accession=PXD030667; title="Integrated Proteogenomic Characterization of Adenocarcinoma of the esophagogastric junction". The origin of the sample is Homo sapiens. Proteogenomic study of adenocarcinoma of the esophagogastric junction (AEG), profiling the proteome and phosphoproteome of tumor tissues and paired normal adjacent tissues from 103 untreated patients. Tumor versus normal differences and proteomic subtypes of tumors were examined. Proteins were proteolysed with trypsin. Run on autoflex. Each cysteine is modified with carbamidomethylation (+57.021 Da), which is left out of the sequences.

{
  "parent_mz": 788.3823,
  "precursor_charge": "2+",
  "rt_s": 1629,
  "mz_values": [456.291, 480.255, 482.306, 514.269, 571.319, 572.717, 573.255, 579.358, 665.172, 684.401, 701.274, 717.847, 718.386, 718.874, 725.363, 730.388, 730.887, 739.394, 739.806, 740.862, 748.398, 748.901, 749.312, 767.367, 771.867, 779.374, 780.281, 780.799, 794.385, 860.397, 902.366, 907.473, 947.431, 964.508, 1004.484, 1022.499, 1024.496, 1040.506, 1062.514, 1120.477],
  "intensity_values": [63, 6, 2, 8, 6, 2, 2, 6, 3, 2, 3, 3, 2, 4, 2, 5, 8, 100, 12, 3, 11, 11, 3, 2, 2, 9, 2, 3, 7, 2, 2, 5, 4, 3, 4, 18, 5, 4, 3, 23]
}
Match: AATNRPNS(ph)IDPALR
Reliability: 90%
Could also be: n/a
Modified residues: phosphorylation on S8; Theoretical neutral mass: 1574.7566 Da; Mass error: -4.2 ppm; Share of listed intensity explained: 69%; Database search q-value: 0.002; From protein: Transitional endoplasmic reticulum ATPase (VCP, P55072); Position in protein: 345-358; Protein's organism: Homo sapiens; Measured neutral mass: 1574.750 Da; Termini: one end was not made by the enzyme; Residues whose order the peaks leave open: A1-R5, P6-N7, P11-R14
Fragment matches: 739.394 p-H3PO4++; 456.291 y4; 1120.477 b10; 1022.499 b10-H3PO4; 779.374 p-H2O++; 514.269 b5; 794.385 b8-H3PO4; 571.319 y5; 907.473 b9-H3PO4; 947.431 y8-H2O; 964.508 y9-H3PO4; 1062.514 y9; 684.401 y6; 725.363 b7